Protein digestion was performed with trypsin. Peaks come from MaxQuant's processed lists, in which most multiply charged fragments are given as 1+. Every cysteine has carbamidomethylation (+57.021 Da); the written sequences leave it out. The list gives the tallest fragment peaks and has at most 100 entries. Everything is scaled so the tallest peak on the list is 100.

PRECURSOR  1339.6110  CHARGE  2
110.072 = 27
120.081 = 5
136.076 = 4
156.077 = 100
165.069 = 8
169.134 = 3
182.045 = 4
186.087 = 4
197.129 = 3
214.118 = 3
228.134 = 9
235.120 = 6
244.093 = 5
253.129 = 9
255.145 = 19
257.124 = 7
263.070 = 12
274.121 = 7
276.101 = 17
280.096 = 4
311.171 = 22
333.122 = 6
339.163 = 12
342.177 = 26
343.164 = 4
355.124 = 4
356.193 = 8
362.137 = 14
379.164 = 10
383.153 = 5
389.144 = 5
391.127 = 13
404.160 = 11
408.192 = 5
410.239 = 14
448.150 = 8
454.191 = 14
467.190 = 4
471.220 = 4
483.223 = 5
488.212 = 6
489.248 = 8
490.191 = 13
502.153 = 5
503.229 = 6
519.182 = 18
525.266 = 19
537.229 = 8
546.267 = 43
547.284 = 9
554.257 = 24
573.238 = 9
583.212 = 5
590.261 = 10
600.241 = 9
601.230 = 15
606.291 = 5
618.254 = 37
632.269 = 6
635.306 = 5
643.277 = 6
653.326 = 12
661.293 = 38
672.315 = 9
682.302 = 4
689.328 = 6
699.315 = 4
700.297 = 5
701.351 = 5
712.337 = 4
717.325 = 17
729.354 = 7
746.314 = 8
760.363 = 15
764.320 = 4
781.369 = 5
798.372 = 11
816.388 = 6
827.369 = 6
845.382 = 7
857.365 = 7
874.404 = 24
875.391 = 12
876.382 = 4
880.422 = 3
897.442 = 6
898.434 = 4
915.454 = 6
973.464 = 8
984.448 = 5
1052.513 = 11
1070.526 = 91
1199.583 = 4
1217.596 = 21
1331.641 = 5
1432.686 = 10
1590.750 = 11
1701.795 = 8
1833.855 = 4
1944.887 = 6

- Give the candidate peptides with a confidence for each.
  * VDM(+15.99)QGAVQDQGTTNFPVNVDGFSVH: 99%

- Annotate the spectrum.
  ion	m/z
imm. H	110.072
imm. F	120.081
y1	156.077
int PV-CO	169.134
int QG	186.087
int PV	197.129
int VN	214.118
int VQ	228.134
int QD	244.093
y2	255.145
int QGA	257.124
int DM(+15.99)	263.070
int M(+15.99)Q	276.101
int PVN	311.171
int M(+15.99)QG	333.122
y3	342.177
int QGAV	356.193
b3	362.137
int DM(+15.99)Q	391.127
int M(+15.99)QGA	404.160
int PVNV	410.239
int DM(+15.99)QG	448.150
int VQDQ	471.220
b5-CH4SO	483.223
y4	489.248
int PVNVD	525.266
y5	546.267
b6-CH4SO	554.257
a6	590.261
b6-H2O	600.241
b6-NH3	601.230
b6	618.254
y6-H2O	643.277
b7-CH4SO	653.326
y6	661.293
a7	689.328
b7-H2O	699.315
b7-NH3	700.297
b7	717.325
y7	760.363
b8-H2O	827.369
b8	845.382
y8	874.404
y10-H2O	1052.513
y10	1070.526
y11-H2O	1199.583
y11	1217.596
y12	1331.641
y13	1432.686
y15	1590.750
y16-NH3	1701.795
y17	1833.855
y18-NH3	1944.887

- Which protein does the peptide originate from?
  Uncharacterized protein LOC118278690 isoform X1 (LOC118278690, A0A9R0E6L3, Spodoptera frugiperda), residues 174 to 198 (other genes whose proteins hold it: 1).